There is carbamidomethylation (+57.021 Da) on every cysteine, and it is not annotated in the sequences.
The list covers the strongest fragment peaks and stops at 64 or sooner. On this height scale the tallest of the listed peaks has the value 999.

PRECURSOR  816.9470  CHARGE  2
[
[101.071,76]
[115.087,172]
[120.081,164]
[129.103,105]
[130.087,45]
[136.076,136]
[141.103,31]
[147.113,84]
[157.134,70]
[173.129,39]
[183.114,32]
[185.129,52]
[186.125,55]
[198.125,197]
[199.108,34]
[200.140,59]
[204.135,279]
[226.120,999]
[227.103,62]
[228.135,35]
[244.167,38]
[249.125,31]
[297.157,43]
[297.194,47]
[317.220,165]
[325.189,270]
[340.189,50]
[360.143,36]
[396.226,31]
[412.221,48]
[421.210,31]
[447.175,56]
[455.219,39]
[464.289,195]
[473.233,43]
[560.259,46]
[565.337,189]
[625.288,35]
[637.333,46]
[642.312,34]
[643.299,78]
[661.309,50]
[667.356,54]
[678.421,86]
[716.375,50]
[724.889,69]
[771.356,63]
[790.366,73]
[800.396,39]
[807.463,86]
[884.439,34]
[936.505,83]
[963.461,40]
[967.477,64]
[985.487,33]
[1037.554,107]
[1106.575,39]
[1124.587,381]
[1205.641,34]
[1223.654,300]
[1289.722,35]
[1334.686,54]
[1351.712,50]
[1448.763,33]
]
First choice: IAPQVSTEELTFLGK
Match confidence: almost certain, 99%
Modified residues: none | Chemical formula: C74H121N17O24 | Precursor error: +1.5 ppm | Cleavages seen: 13 of 14 | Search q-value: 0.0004 | From protein: Afamin isoform X1 (AFM, A0A6J2DHZ3) | Position in protein: 438-452 | Protein's organism: Zalophus californianus | Precursor neutral mass: 1631.879 Da | Residues the ladder does not order: I1-A2
Identified fragments:
101.071 → imm Q
120.081 → imm F
129.103 → y1-H2O
130.087 → y1-NH3
147.113 → y1
157.134 → a2
185.129 → b2
186.125 → y2-H2O
198.125 → internal PQ-CO
200.140 → internal QV-CO
204.135 → y2
226.120 → internal PQ
228.135 → internal QV
249.125 → internal TF
297.157 → internal APQ
317.220 → y3
325.189 → internal PQV
360.143 → internal TEE
396.226 → internal APQV
412.221 → internal PQVS
447.175 → internal STEE
464.289 → y4
565.337 → y5
642.312 → internal PQVSTE
667.356 → y12-H2O^2
678.421 → y6
716.375 → y13-NH3^2
724.889 → y13^2
807.463 → y7
936.505 → y8
1037.554 → y9
1106.575 → y10-H2O
1124.587 → y10
1205.641 → y11-H2O
1223.654 → y11
1334.686 → y12-NH3
1351.712 → y12
1448.763 → y13

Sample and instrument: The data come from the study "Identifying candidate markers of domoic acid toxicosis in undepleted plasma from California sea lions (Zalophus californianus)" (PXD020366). The sample was taken from Zalophus californianus. Recorded for this sample: material: plasma, undepleted. Enzyme used for proteolysis: trypsin. These spectra were measured on Orbitrap Fusion Lumos.